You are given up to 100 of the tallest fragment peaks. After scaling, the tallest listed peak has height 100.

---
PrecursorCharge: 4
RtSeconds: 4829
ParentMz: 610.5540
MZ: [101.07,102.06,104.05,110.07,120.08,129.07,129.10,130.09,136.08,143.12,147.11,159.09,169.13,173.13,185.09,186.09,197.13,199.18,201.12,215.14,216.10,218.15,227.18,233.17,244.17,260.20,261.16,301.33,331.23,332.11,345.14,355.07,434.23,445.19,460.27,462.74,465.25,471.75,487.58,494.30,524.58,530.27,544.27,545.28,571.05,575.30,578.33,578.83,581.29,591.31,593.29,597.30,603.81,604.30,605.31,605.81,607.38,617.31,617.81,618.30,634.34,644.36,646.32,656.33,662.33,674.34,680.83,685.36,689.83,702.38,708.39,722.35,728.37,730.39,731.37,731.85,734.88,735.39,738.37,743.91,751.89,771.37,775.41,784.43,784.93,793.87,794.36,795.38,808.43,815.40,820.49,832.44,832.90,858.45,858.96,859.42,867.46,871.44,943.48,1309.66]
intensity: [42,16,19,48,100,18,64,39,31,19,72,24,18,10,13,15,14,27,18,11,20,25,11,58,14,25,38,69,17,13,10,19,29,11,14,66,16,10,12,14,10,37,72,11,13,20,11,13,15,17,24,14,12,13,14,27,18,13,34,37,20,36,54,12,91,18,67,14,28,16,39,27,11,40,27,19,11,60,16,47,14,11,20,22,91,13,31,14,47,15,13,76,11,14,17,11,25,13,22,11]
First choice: RDMTLIHGYFGSTQGLSDELAK
Estimated probability: 99%
Modified residues: none; Elemental formula: C106H167N29O35S; Mass error: -1.3 ppm; Matched intensity: 50%; Cleavages seen: 16 of 21; From protein: Exocyst complex component 3 (Exoc3, Q6KAR6); Protein positions: 178-199; Neutral mass: 2438.187 Da; Residues the ladder does not order: R1-L5, T13-Q14
Assignments: F immonium = 120.08; y6 = 662.33; y8 = 832.44; y1 = 147.11; b9++ = 544.27; b12-H2O++ = 680.83; b8++ = 462.74; y1-H2O = 129.10; b11++ = 646.32; H immonium = 110.07; Q immonium = 101.07; b6 = 730.39; y1-NH3 = 130.09; b10++ iso1 = 618.30; b10++ = 617.81; Y immonium = 136.08; b7++ = 434.23; b12++ = 689.83; LI-CO internal = 199.18; b7 = 867.46; y2 = 218.15; b16+++ = 593.29; y7 = 775.41; y5 = 575.30; M immonium = 104.05; y2-NH3 = 201.12; y3 = 331.23; E immonium = 102.06; QG internal = 186.09; TL-H2O internal = 197.13; b14-H2O++ = 795.38; y4 = 460.27; SDE internal = 332.11; b5 = 617.31; LSDE internal = 445.19; b15++ = 832.90; TL internal = 215.14; LI internal = 227.18; y9-H2O++ = 471.75

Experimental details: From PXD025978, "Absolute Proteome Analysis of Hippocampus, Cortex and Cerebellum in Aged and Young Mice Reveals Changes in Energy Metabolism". The origin of the sample is Mus musculus. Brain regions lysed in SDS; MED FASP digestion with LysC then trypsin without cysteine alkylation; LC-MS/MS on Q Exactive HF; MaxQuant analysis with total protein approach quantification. Proteins were subjected to digestion with trypsin. Peptides were fragmented with HCD and the spectra were recorded on Q Exactive HF.